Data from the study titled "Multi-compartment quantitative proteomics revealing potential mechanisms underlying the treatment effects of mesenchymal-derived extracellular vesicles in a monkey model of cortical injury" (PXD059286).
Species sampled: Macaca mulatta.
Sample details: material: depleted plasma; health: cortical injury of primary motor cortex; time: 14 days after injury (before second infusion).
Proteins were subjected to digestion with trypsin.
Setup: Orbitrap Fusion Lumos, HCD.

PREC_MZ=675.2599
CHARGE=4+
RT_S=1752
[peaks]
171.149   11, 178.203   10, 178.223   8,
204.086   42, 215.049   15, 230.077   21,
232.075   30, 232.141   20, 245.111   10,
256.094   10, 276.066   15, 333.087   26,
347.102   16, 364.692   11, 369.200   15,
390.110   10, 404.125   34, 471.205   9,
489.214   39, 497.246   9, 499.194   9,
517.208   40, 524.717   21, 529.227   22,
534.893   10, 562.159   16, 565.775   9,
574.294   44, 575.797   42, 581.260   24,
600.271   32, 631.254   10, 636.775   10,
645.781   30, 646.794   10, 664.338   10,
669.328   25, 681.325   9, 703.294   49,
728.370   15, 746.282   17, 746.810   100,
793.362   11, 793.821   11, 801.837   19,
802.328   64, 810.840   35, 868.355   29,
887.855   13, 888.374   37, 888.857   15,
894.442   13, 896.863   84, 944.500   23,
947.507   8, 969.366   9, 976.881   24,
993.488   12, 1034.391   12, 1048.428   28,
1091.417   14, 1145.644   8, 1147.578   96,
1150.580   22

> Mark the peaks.
230.077,internal ND
232.075,b2
232.141,y2
276.066,internal C(+57.02)D
333.087,internal C(+57.02)DG
347.102,b3
369.200,y3
390.110,internal NDC(+57.02)
404.125,b4
489.214,a5
499.194,b5-H2O
517.208,b5
524.717,y8++
529.227,y4
581.260,y9++
600.271,y5
631.254,b6
636.775,y10-H2O++
645.781,y10++
703.294,y11++
728.370,y6
746.282,b7
746.810,y12++
801.837,y13-H2O++
802.328,y13-NH3++
810.840,y13++
868.355,y14++
887.855,y15-H2O++
896.863,y15++
976.881,y16++
1034.391,y17++
1048.428,y8
1091.417,y18++

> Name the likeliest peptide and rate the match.
AC(+57.02)DGINDC(+57.02)GDQSDELC(+57.02)C(+57.02)KAC(+57.02)HGR
Reliability: 99%
Competing matches: none